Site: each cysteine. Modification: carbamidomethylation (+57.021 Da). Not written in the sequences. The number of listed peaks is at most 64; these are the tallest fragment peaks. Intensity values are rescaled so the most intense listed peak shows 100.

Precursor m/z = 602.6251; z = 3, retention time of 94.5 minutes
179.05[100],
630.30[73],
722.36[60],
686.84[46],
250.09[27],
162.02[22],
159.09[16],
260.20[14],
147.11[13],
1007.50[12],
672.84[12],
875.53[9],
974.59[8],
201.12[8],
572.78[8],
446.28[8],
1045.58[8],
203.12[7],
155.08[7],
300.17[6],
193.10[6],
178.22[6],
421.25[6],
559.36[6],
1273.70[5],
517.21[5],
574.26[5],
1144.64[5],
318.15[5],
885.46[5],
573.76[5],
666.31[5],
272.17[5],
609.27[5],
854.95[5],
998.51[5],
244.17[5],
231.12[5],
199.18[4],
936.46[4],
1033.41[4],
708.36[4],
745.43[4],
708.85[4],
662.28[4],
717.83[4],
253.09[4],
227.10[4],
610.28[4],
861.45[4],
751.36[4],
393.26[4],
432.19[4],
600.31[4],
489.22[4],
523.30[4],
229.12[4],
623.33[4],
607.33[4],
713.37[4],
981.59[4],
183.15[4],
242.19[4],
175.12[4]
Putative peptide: LLGHWEEAAHDLALAC (confident, 99%)
Modified residues: only the fixed ones
Molecular formula: C80H120N22O24S
Theoretical neutral mass: 1804.8567 Da
Cleavages seen: 10 of 15
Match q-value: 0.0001
Precursor neutral mass: 1804.853 Da
Assigned peaks: 179.05: y1; 250.09: y2; 421.25: b4; 607.33: b5; 936.46: b8; 1007.50: b9; 572.78: b10^2; 630.30: b11^2; 686.84: b12^2; 722.36: b13^2; 199.18: a2; 393.26: a4; 201.12: int DL-CO; 229.12: int DL; 253.09: int HD; 159.09: W immonium

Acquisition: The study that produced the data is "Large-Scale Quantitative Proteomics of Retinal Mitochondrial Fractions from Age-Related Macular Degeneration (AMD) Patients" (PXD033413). The analysed material came from Homo sapiens. Sample conditions: material: retinal pigment epithelium, organelle-enriched fraction; clinical group: early AMD (Minnesota Grading System stage 2). Protein cleavage by trypsin. Spectrometer: Orbitrap Fusion Lumos.